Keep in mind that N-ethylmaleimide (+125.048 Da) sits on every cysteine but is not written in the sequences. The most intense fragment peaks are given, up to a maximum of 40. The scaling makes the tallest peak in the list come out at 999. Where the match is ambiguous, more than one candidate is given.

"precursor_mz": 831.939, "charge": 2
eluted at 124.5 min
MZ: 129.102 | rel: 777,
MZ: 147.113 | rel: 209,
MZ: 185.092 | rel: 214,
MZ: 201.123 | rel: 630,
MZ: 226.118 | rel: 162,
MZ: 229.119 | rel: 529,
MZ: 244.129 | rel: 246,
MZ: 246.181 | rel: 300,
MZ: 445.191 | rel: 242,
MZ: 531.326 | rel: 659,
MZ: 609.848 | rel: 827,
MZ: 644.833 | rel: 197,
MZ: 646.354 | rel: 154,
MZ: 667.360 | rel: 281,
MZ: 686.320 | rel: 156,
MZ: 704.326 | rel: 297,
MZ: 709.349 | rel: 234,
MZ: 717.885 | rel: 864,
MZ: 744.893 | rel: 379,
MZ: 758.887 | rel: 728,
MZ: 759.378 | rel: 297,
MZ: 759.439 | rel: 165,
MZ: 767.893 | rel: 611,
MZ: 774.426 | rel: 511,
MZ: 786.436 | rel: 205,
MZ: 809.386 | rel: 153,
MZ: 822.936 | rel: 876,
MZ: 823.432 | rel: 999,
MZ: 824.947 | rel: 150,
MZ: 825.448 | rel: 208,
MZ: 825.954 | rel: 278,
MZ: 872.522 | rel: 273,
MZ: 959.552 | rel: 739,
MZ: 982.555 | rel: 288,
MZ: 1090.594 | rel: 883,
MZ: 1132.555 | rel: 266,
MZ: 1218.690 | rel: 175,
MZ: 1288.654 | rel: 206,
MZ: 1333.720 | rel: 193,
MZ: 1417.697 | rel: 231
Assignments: y1-H2O (129.10) | y1 (147.11) | a2 (201.12) | b2 (229.12) | internal DK (244.13) | y2 (246.18) | b4 (445.19) | y4 (531.33) | y10^2 (609.85) | b11^2 (644.83) | y5 (646.35) | y11^2 (667.36) | b6-H2O (686.32) | b6 (704.33) | b12^2 (709.35) | y12^2 (717.89) | b13^2 (758.89) | y6 (759.44) | y13^2 (774.43) | p-H2O^2 (822.94) | p-NH3^2 (823.43) | y7 (872.52) | y8 (959.55) | y9 (1090.59) | b10 (1132.56) | y10 (1218.69) | b11 (1288.65) | y11 (1333.72) | b12 (1417.70)
Proposed peptide: DITDKMSLLDREVK (prob. 0.99)
Formula: C70H123N19O25S; Monoisotopic mass: 1661.8658 Da; Share of listed intensity explained: 81%; Neutral mass: 1661.863 Da; Order not shown by the fragments: none

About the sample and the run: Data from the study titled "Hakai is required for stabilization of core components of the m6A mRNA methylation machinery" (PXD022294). The specimen is from Drosophila melanogaster. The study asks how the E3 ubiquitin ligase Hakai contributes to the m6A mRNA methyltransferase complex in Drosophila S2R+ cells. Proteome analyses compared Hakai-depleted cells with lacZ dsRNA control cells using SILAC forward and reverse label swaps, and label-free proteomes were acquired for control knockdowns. The sample: strain: S2R+; material: cells; genotype: control knockdown (lacZ dsRNA). Peptides were generated by digestion with trypsin. Acquisition details: instrument Q Exactive Plus, fragmentation HCD.